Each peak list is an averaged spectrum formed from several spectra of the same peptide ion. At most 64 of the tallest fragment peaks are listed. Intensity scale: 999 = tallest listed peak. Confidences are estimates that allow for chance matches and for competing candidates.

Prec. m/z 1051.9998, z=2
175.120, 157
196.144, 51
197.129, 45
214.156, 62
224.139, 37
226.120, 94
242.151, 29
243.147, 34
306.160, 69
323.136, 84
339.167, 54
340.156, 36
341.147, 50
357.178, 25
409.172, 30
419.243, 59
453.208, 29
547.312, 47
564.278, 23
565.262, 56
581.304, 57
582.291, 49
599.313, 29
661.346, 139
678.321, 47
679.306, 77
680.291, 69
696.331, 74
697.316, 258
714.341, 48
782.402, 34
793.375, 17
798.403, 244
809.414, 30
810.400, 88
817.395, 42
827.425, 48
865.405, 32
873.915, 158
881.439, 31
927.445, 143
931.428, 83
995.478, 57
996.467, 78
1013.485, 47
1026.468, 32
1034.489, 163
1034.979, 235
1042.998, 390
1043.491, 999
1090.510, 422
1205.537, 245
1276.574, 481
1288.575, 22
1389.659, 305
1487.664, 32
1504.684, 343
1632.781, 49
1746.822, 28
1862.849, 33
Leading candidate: QLDNKDIADYEHNQLMR (confidence 99%)
Mods: none; Theoretical neutral mass: 2101.9851 Da; Intensity explained: 81%; Stretches of unproven order: Q1-L2, N13-Q14
Interpreted peaks:
175.120	y1
214.156	a2
224.139	b2-H2O
242.151	b2
243.147	int(NK)
306.160	y2
339.167	b3-H2O
357.178	b3
419.243	y3
453.208	b4-H2O
581.304	b5-H2O
582.291	b5-NH3
599.313	b5
661.346	y5
696.331	b6-H2O
697.316	b6-NH3
714.341	b6
798.403	y6
809.414	b7-H2O
810.400	b7-NH3
827.425	b7
865.405	y14-NH3^2
873.915	y14^2
881.439	b8-NH3
927.445	y7
931.428	y15^2
995.478	b9-H2O
996.467	b9-NH3
1013.485	b9
1042.998	precursor-H2O^2
1043.491	precursor-NH3^2
1090.510	y8
1205.537	y9
1276.574	y10
1288.575	b11-NH3
1389.659	y11
1487.664	y12-NH3
1504.684	y12
1632.781	y13
1746.822	y14

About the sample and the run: Organism: Escherichia coli. Ions fragmented via HCD.